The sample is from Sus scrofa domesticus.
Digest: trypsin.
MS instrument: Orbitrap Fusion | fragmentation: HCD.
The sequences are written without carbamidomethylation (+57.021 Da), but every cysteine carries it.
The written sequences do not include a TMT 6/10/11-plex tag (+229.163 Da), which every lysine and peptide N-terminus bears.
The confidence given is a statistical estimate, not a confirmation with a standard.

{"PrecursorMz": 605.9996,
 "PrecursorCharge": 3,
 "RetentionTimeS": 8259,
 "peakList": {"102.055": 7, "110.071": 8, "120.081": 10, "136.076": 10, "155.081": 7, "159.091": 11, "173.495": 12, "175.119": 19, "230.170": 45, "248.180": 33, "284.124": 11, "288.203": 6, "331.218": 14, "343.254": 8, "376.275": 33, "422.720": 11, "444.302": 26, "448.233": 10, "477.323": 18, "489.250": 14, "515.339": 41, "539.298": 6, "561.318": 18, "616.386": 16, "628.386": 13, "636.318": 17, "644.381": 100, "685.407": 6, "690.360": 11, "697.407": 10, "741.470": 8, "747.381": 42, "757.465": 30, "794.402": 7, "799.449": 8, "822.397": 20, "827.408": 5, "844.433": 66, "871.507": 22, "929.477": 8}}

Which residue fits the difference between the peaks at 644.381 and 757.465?
The residue matching the gap of 113.084 is leucine or isoleucine (L/I), residue mass 113.084.

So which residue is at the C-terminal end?
R (arginine).

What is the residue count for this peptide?
Residue count: 14.

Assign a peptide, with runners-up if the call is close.
TLAELNTPGELCIR
Certainty: confident
Other candidates: -

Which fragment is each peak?
175.12 (y1) | 288.20 (y2) | 448.23 (y3) | 561.32 (y4) | 690.36 (y5) | 747.38 (y6) | 844.43 (y7) | 422.72 (y7++) | 331.22 (b1) | 444.30 (b2) | 515.34 (b3) | 644.38 (b4) | 757.47 (b5) | 871.51 (b6) | 827.41 (y7-NH3) | 616.39 (a4) | 155.08 (PG internal) | 284.12 (PGE internal) | 102.06 (immonium E) | 230.17 (whole tag)

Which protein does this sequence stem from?
Medium-chain acyl-CoA ligase ACSF2, mitochondrial (ACSF2, A0A8D1GYE4), residues 577 to 590; it is shared, with other genes numbering 26.

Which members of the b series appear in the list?
b1, b2, b3, b4, b5 and b6.